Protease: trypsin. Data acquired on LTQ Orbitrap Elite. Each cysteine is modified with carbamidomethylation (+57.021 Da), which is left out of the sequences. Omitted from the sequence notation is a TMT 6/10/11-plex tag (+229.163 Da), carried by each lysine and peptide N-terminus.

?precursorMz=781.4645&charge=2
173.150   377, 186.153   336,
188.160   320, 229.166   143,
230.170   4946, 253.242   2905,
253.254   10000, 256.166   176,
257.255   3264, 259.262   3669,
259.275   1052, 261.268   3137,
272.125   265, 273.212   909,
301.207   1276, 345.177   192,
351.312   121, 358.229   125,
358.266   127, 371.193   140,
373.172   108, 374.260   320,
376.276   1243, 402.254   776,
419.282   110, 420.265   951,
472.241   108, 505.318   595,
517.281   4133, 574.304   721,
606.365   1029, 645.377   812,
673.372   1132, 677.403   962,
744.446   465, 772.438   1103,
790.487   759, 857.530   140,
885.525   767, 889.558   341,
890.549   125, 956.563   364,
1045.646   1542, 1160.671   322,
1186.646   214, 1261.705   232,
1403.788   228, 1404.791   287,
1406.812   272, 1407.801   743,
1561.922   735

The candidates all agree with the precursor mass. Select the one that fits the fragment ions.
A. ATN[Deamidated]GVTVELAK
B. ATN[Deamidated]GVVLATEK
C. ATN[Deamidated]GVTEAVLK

B fits best.

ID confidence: 0.99
Peaks accounted for:
230.170 tag ion
256.166 int. GVV
272.125 int. N[Deamidated]GV
273.212 a1
301.207 b1
358.266 y1-H2O
371.193 int. N[Deamidated]GVV
373.172 int. TN[Deamidated]GV
374.260 a2
376.276 y1
402.254 b2
505.318 y2
517.281 b3
574.304 b4
606.365 y3
645.377 a5
673.372 b5
677.403 y4
744.446 a6
772.438 b6
790.487 y5
857.530 a7
885.525 b7
889.558 y6
956.563 b8
1045.646 y8
1160.671 y9
1186.646 b10
1561.922 parent